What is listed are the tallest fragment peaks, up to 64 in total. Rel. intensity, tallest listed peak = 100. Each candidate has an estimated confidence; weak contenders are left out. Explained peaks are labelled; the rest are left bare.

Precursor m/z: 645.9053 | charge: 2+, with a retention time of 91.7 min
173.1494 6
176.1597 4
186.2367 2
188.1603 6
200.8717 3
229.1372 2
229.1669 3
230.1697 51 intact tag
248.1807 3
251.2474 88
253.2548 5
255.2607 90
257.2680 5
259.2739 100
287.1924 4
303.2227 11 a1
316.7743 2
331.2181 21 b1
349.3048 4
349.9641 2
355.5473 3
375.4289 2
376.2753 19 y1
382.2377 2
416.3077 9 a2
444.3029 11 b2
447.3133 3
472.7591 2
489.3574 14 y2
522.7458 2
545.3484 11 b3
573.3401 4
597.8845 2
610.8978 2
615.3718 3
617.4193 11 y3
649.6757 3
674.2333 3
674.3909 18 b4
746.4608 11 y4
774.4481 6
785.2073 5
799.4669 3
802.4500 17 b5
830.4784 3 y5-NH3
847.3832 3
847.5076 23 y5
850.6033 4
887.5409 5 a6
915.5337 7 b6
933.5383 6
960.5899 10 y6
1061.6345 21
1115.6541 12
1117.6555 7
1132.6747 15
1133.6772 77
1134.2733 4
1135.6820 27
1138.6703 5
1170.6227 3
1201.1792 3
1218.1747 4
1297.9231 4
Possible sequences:
#1 (tmt)-TITEQLK(tmt) (confidence 0.98)
PTMs: a TMT 6/10/11-plex tag on the N-terminus and a TMT 6/10/11-plex tag on K7
Molecular formula: C52[13C]8H105N11[15N]2O17
Calculated monoisotopic mass: 1289.7960 Da
Precursor mass error: -0.0 ppm
Cleavages seen: 6 of 6
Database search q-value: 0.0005
Residues the ladder does not order: none

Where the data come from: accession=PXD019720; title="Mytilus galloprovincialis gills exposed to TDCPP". The sample under study is from Mytilus galloprovincialis. Recorded for this sample: run type: fraction series; material: gills; mixed conditions: control, solvent control (acetone) and TDCPP 10 µg/L at 7 and 28 days; extract: high pH reversed-phase peptide fraction; fraction: fraction 5. Digested with trypsin. Instrument of acquisition: LTQ Orbitrap Elite.